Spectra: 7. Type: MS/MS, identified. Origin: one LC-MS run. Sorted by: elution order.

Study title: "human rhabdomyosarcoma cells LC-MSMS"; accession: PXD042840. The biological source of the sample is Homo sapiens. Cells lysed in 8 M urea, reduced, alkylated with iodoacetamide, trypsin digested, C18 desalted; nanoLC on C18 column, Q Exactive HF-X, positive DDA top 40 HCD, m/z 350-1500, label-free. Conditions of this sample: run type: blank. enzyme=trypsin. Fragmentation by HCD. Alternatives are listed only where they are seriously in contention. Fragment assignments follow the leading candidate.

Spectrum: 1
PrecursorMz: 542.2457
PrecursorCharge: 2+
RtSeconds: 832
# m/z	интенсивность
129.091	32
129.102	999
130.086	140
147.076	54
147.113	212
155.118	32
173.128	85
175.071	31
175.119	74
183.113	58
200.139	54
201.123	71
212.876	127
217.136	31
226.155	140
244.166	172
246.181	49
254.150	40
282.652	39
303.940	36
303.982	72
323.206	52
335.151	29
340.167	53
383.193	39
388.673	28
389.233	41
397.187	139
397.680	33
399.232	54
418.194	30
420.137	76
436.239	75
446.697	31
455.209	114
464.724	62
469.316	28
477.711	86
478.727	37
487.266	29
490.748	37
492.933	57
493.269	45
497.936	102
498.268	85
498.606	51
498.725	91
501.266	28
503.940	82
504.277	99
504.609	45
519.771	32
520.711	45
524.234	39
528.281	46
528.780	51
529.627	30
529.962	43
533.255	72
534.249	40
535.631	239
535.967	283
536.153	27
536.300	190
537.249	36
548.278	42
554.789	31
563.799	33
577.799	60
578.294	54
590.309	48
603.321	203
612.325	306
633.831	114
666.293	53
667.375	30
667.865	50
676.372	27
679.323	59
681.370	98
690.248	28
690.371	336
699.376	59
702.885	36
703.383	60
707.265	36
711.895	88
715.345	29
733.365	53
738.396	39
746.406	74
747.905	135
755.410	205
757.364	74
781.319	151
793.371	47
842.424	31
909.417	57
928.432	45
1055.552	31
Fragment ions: {"147.113": "y1+ +K", "246.181": "y2+ +V", "537.249": "y4+ +C(+57.02)M", "666.293": "y5+ +E", "781.319": "y6+ +D", "909.417": "y7+ +K", "455.209": "y7++", "498.725": "y8++ +S", "175.071": "b2+ +SS", "418.194": "b4+ +KD", "707.265": "b6+ +EC(+57.02)", "129.102": "y1-H2O+", "130.086": "y1-NH3+", "446.697": "y7-NH3++", "690.248": "b6-NH3+", "147.076": "a2+"}
Ranking:
1. SSKDEC(+57.02)MVK (90%)
Calculated monoisotopic mass: 1082.4736 Da
Share of listed intensity explained: 25%

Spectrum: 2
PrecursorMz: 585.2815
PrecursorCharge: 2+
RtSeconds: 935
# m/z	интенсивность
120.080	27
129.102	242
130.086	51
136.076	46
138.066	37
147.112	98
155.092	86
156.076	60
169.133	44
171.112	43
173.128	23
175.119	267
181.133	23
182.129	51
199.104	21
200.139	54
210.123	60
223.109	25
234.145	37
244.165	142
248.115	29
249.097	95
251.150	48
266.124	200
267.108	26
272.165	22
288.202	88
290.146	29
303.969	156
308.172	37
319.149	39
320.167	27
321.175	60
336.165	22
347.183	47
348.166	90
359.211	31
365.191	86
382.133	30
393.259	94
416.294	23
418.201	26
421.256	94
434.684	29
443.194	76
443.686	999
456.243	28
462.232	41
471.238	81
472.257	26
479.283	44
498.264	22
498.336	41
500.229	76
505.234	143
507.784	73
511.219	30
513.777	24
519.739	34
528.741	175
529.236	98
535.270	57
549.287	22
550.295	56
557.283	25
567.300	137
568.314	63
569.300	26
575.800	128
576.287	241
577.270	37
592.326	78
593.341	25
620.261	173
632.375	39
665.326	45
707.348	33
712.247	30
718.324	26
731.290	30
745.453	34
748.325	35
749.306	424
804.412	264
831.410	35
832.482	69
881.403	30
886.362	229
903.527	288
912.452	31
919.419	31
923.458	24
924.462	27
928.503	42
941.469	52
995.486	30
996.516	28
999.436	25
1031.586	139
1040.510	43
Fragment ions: {"175.119": "y1+ +R", "290.146": "y2+ +N(+0.98)", "418.201": "y3+ +Q", "505.234": "y4+ +S", "620.261": "y5+ +D", "749.306": "y6+ +E", "886.362": "y7+ +H", "443.686": "y7++", "999.436": "y8+ +I", "500.229": "y8++", "528.741": "y9++ +G", "171.112": "b2+ +LG", "421.256": "b4+ +IH", "550.295": "b5+ +E", "665.326": "b6+ +D", "731.290": "y6-H2O+", "434.684": "y7-H2O++", "519.739": "y9-H2O++", "393.259": "a4+", "308.172": "int GIH", "382.133": "int HED"}
Ranking:
1. LGIHEDSQN(+0.98)R (98%)
Calculated monoisotopic mass: 1168.5473 Da
Share of listed intensity explained: 38%

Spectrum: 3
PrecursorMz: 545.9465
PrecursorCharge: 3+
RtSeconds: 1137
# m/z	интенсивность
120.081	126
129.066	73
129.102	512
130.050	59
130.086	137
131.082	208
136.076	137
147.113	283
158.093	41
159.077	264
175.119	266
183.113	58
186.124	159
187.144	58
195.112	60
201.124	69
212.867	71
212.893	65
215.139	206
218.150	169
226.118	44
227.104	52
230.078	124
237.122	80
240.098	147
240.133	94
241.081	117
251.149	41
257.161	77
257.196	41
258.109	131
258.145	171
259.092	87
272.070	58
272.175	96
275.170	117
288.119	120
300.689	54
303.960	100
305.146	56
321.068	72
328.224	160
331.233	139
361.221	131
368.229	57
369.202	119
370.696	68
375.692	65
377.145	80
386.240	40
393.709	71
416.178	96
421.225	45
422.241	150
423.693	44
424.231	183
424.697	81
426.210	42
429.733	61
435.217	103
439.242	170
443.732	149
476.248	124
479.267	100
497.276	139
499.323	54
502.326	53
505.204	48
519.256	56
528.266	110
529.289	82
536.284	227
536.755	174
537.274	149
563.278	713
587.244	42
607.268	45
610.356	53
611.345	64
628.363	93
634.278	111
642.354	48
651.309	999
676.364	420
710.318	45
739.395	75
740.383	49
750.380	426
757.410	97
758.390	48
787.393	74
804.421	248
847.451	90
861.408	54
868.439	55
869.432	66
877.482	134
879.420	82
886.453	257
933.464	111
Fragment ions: {"147.113": "y1+ +K", "275.170": "y2+ +Q", "422.241": "y3+ +F", "536.284": "y4+ +N", "651.309": "y5+ +N(+0.98)", "750.380": "y6+ +V", "375.692": "y6++", "879.420": "y7+ +E", "257.196": "b2+ +KK", "129.102": "b2++", "386.240": "b3+ +E", "499.323": "b4+ +L", "628.363": "b5+ +E", "757.410": "b6+ +E", "886.453": "b7+ +E", "443.732": "b7++", "130.086": "y1-NH3+", "257.161": "y2-H2O+", "258.145": "y2-NH3+", "519.256": "y4-NH3+", "634.278": "y5-NH3+", "861.408": "y7-H2O+", "368.229": "b3-H2O+", "610.356": "b5-H2O+", "611.345": "b5-NH3+", "739.395": "b6-H2O+", "740.383": "b6-NH3+", "370.696": "b6-NH3++", "868.439": "b7-H2O+", "869.432": "b7-NH3+", "435.217": "b7-NH3++", "377.145": "int N(+0.98)NF", "505.204": "int N(+0.98)NFQ", "120.081": "immonium F"}
Ranking:
1. KKELEEEVN(+0.98)NFQK (90%)
2. KKELEEEVNN(+0.98)FQK (10%)
The doubt is over which residue is modified.
Calculated monoisotopic mass: 1634.8152 Da
Share of listed intensity explained: 39%

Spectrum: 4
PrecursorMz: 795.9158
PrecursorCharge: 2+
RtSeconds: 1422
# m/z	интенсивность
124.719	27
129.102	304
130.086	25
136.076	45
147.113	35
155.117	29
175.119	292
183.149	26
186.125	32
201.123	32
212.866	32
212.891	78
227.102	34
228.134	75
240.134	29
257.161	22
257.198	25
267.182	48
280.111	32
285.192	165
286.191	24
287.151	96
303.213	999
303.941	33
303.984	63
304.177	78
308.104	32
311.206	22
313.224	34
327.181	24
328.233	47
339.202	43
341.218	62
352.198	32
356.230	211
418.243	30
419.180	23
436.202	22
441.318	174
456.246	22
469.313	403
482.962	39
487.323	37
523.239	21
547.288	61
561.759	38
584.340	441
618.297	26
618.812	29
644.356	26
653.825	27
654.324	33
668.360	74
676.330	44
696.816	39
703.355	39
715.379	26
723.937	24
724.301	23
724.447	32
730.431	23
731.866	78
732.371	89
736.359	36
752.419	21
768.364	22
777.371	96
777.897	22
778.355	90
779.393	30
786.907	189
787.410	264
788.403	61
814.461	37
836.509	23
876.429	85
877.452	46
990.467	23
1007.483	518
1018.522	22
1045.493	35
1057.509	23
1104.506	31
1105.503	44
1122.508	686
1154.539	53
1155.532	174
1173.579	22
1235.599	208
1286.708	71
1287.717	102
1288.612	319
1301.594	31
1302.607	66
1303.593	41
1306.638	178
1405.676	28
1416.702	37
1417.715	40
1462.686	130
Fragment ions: {"175.119": "y1+ +R", "303.213": "y2+ +K", "418.243": "y3+ +D", "547.288": "y4+ +E", "676.330": "y5+ +E", "777.371": "y6+ +T", "876.429": "y7+ +V", "1007.483": "y8+ +M", "1122.508": "y9+ +N(+0.98)", "561.759": "y9++", "1235.599": "y10+ +I", "618.297": "y10++", "1306.638": "y11+ +A", "653.825": "y11++", "1405.676": "y12+ +V", "703.355": "y12++", "731.866": "y13++ +G", "186.125": "b2+ +KG", "285.192": "b3+ +V", "356.230": "b4+ +A", "469.313": "b5+ +I", "584.340": "b6+ +N(+0.98)", "715.379": "b7+ +M", "814.461": "b8+ +V", "1173.579": "b11+ +TEE", "1288.612": "b12+ +D", "1416.702": "b13+ +K", "286.191": "y2-NH3+", "990.467": "y8-NH3+", "1104.506": "y9-H2O+", "1105.503": "y9-NH3+", "267.182": "b3-H2O+", "339.202": "b4-NH3+", "257.198": "a3+", "328.233": "a4+", "441.318": "a5+", "786.907": "p-H2O++", "787.410": "p-NH3++", "201.123": "int VT", "228.134": "int GVA", "341.218": "int GVAI", "654.324": "y11++ isotope", "732.371": "y13++ isotope", "1417.715": "b13+ isotope"}
Ranking:
1. KGVAIN(+0.98)MVTEEDKR (99%)
Calculated monoisotopic mass: 1589.8083 Da
Share of listed intensity explained: 71%

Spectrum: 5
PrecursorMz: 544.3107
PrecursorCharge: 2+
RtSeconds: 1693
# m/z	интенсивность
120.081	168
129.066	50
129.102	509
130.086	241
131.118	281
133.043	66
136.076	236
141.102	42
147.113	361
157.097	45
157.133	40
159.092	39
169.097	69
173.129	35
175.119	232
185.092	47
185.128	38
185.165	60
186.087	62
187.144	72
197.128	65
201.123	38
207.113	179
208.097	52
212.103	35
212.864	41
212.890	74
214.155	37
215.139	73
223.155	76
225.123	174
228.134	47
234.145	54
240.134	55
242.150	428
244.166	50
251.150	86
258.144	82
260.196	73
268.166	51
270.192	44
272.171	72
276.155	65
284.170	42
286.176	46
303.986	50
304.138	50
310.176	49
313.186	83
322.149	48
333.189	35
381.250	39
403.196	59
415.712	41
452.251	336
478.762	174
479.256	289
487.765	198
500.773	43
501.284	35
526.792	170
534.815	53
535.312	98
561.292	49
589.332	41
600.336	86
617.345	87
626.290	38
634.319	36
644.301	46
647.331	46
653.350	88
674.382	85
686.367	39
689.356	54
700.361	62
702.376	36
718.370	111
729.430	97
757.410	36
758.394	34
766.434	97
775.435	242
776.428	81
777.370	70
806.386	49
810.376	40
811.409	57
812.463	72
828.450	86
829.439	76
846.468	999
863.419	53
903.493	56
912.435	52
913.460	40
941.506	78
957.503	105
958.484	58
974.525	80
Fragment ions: {"147.113": "y1+ +K", "276.155": "y2+ +E", "674.382": "y5+ +LRE", "775.435": "y6+ +T", "846.468": "y7+ +A", "974.525": "y8+ +Q", "487.765": "y8++", "242.150": "b2+ +LQ", "313.186": "b3+ +A", "812.463": "b7+", "941.506": "b8+ +E", "129.102": "y1-H2O+", "130.086": "y1-NH3+", "258.144": "y2-H2O+", "828.450": "y7-H2O+", "829.439": "y7-NH3+", "957.503": "y8-NH3+", "478.762": "y8-H2O++", "479.256": "y8-NH3++", "225.123": "b2-NH3+", "214.155": "a2+", "187.144": "int TL-CO", "197.128": "int TL-H2O", "215.139": "int TL", "268.166": "int ATL-H2O", "270.192": "int LR", "286.176": "int ATL"}
Ranking:
1. LQATLREEK (99%)
Calculated monoisotopic mass: 1086.6033 Da
Share of listed intensity explained: 48%

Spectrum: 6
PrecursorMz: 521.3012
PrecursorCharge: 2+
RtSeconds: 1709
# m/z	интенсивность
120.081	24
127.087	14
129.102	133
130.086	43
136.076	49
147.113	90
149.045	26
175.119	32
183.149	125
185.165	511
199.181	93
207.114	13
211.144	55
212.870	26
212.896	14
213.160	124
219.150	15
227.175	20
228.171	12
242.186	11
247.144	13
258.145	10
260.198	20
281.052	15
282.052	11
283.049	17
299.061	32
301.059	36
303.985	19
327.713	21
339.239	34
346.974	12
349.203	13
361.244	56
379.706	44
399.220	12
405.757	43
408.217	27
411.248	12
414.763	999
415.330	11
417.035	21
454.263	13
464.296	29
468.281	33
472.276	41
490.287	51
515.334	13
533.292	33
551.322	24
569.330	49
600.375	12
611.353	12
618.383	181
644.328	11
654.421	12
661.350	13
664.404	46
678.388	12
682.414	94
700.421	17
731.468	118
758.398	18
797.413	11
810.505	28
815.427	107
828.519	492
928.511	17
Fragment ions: {"147.113": "y1+ +K", "260.198": "y2+ +I", "361.244": "y3+ +T", "533.292": "y5+ +GN(+0.98)", "661.350": "y6+ +Q", "758.398": "y7+ +P", "379.706": "y7++", "815.427": "y8+ +G", "408.217": "y8++", "928.511": "y9+ +L", "227.175": "b2+ +IL", "129.102": "y1-H2O+", "130.086": "y1-NH3+", "242.186": "y2-H2O+", "258.145": "y5-H2O++", "644.328": "y6-NH3+", "797.413": "y8-H2O+", "199.181": "a2+"}
Ranking:
1. ILGPQGN(+0.98)TIK (90%)
Calculated monoisotopic mass: 1040.5866 Da
Share of listed intensity explained: 17%

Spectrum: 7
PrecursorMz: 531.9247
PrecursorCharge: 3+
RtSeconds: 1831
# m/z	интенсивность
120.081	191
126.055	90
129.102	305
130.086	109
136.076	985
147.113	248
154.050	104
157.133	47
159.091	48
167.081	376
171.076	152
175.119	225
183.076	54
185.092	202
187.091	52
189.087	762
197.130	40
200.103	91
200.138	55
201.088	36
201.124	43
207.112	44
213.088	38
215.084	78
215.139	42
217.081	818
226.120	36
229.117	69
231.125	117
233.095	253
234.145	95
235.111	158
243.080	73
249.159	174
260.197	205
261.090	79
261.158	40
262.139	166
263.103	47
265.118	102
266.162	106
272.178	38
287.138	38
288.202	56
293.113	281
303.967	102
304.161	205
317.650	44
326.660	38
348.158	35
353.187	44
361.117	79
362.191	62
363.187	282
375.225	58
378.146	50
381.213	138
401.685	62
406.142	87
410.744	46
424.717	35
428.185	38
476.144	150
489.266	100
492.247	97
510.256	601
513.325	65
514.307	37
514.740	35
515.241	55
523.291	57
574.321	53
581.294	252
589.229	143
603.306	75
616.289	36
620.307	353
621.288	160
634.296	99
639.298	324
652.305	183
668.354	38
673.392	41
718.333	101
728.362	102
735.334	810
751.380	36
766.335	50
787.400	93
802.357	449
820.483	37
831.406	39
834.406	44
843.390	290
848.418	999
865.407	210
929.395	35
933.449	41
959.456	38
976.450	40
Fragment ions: {"147.113": "y1+ +K", "234.145": "y2+ +S", "381.213": "y3+ +F", "510.256": "y4+ +E", "581.294": "y5+ +A", "728.362": "y6+ +F", "843.390": "y7+ +N(+0.98)", "266.162": "b2+ +KH", "652.305": "b6+", "326.660": "b6++", "751.380": "b7+ +V", "129.102": "y1-H2O+", "130.086": "y1-NH3+", "492.247": "y4-H2O+", "634.296": "b6-H2O+", "317.650": "b6-H2O++", "120.081": "immonium F"}
Ranking:
1. KHPDSSVN(+0.98)FAEFSK (99%)
Calculated monoisotopic mass: 1592.7471 Da
Share of listed intensity explained: 19%